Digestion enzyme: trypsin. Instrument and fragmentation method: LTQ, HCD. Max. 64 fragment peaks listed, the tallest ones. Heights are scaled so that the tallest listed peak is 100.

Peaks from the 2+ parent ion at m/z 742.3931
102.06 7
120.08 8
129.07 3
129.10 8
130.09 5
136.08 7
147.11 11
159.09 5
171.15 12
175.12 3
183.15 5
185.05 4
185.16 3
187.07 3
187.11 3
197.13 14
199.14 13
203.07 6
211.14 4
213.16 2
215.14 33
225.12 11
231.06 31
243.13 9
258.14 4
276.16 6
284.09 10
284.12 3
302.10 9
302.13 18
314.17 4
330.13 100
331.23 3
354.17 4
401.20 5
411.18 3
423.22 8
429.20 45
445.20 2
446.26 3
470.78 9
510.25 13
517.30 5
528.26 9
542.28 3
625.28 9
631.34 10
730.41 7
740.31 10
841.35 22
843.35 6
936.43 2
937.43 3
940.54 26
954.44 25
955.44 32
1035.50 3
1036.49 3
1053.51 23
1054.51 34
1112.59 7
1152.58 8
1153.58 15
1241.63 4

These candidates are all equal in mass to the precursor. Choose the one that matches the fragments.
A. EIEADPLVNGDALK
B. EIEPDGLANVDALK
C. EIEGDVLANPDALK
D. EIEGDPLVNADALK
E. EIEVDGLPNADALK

(D)
b and y ions that find a matching peak: 6 for A, 7 for B, 9 for C, 12 for D and 8 for E.

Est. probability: 0.90
Peak identities: 102.06: a1, 129.10: y1-H2O, 130.09: y1-NH3, 147.11: y1, 215.14: a2, 225.12: b2-H2O, 243.13: b2, 284.09: int(EGD-H2O), 302.10: int(EGD), 331.23: y3, 354.17: b3-H2O, 401.20: a4, 411.18: b4-H2O, 429.20: b4, 446.26: y4, 470.78: y9^2, 517.30: y5, 631.34: y6, 730.41: y7, 940.54: y9, 1112.59: y11, 1241.63: y12